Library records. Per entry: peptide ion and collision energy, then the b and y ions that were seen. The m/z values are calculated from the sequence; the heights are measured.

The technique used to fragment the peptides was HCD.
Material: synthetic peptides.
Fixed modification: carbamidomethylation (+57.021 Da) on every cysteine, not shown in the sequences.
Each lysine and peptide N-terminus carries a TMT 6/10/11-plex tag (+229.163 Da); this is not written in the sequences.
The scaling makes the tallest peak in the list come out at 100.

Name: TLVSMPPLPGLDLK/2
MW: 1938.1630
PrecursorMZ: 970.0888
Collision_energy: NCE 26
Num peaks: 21
331.218 5 b1
376.276 7 y1
444.302 10 b2
489.360 24 y2
543.370 26 b3
589.871 18 y9++
604.387 4 y3
630.402 21 b4
761.443 100 b5
774.492 1 y5
858.496 4 b6
871.545 24 y6
984.629 2 y7
1068.632 14 b8
1081.682 8 y8
1178.735 97 y9
1309.775 7 y10
1396.807 15 y11
1450.818 10 b12
1495.876 5 y12
1563.902 2 b13

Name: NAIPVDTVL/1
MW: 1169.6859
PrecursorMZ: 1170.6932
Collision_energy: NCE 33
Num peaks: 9
344.213 12 b1
415.250 74 b2
528.334 100 b3
625.387 3 b4
643.366 6 y6
724.456 7 b5
839.482 18 b6
940.530 7 b7
1039.599 5 b8

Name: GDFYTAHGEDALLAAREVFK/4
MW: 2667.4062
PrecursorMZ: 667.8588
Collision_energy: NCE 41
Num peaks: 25
287.192 4 b1
376.276 45 y1
402.219 58 b2
511.251 11 b7++
523.344 25 y2
525.319 9 y7++
539.761 5 b8++
549.287 73 b3
581.861 9 y8++
595.667 19 y14+++
622.413 11 y3
638.403 8 y9++
661.796 25 b10++
673.922 47 y10++
697.315 22 b11++
712.350 64 b4
731.435 25 y11++
751.455 23 y4
753.857 12 b12++
795.956 20 y12++
813.398 62 b5
824.467 100 y13++
884.435 53 b6
892.996 16 y14++
1049.630 6 y7

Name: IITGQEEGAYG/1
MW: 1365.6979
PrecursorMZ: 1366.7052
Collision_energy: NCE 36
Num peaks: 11
239.103 2 y2
343.254 100 b1
456.338 62 b2
557.386 33 b3
614.407 23 b4
742.466 31 b5
871.509 27 b6
1000.551 18 b7
1057.573 22 b8
1128.610 9 b9
1291.673 1 b10

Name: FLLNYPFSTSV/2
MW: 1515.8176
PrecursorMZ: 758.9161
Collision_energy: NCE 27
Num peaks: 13
205.118 17 y2
306.166 7 y3
377.239 2 b1
393.198 5 y4
490.323 3 b2
603.407 8 b3
637.319 23 y6
717.450 31 b4
800.383 3 y7
880.513 100 b5
1124.634 25 b7
1211.666 12 b8
1312.714 4 b9

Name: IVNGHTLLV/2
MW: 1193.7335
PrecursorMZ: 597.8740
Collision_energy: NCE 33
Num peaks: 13
231.170 5 y2
343.254 2 b1
375.727 34 b5++
426.250 100 b6++
426.751 48 y8++
442.323 2 b2
482.793 35 b7++
539.335 17 b8++
556.366 2 b3
613.387 11 b4
750.446 6 b5
851.494 2 b6
852.494 1 y8

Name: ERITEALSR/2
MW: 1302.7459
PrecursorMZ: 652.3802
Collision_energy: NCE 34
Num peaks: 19
175.119 100 y1
262.151 9 y2
359.213 19 b1
429.748 7 b5++
446.272 77 y4
465.266 11 b6++
473.277 53 y8++
515.314 20 b2
521.808 12 b7++
565.324 29 b8++
575.315 17 y5
676.362 9 y6
729.446 4 b4
789.446 19 y7
858.488 25 b5
929.525 7 b6
945.548 4 y8
1042.609 10 b7
1129.641 20 b8

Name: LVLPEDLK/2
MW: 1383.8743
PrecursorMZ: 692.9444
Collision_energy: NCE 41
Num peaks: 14
343.254 96 b1
376.276 32 y1
415.745 2 y5++
442.323 100 b2
489.360 60 y2
555.407 44 b3
604.387 17 y3
733.429 6 y4
781.502 3 b5
830.482 67 y5
896.529 14 b6
943.566 15 y6
1009.613 1 b7
1042.635 8 y7

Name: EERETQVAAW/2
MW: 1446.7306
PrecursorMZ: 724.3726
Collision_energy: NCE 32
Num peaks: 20
205.097 29 y1
276.134 17 y2
347.171 2 y3
359.213 5 b1
437.727 4 b5++
446.240 2 y4
488.255 6 b2
501.756 27 b6++
551.291 41 b7++
586.809 100 b8++
622.328 81 b9++
644.357 3 b3
773.399 2 b4
874.447 4 b5
960.490 8 y8
1002.505 11 b6
1089.532 10 y9
1101.574 13 b7
1172.611 21 b8
1243.648 16 b9

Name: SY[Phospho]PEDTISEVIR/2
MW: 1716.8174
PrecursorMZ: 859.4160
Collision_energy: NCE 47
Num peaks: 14
175.119 100 y1
288.203 19 y2
317.202 66 b1
387.271 30 y3
516.314 6 y4
560.232 48 b2
603.346 11 y5
716.430 8 y6
786.327 15 b4
817.478 37 y7
901.354 40 b5
932.505 10 y8
1002.402 6 b6
1158.600 12 y10

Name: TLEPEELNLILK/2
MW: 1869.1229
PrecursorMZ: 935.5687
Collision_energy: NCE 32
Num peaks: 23
331.218 25 b1
376.276 40 y1
444.302 26 b2
489.360 37 y2
573.345 100 b3
602.444 18 y3
649.400 2 y9++
670.397 2 b4
715.528 8 y4
799.440 9 b5
829.571 12 y5
928.482 16 b6
942.655 10 y6
1041.567 9 b7
1071.698 6 y7
1155.609 13 b8
1200.740 2 y8
1268.694 13 b9
1297.793 50 y9
1381.778 13 b10
1426.835 8 y10
1494.862 7 b11
1539.920 6 y11

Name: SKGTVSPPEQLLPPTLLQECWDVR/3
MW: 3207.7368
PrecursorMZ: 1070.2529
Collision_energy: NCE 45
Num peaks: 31
175.119 36 y1
195.111 18 y3++
274.187 100 y2
317.202 7 b1
337.734 2 b2++
366.244 4 b3++
389.214 4 y3
416.768 31 b4++
466.302 34 b5++
509.818 84 b6++
558.345 17 b7++
575.294 3 y4
606.871 2 b8++
671.393 32 b9++
674.460 14 b2
731.482 13 b3
735.324 9 y5
735.422 15 b10++
832.529 45 b4
864.367 9 y6
931.598 44 b5
992.425 12 y7
1018.630 63 b6
1105.510 12 y8
1115.682 2 b7
1218.594 8 y9
1319.641 9 y10
1341.778 9 b9
1416.694 12 y11
1513.747 19 y12
1626.831 2 y13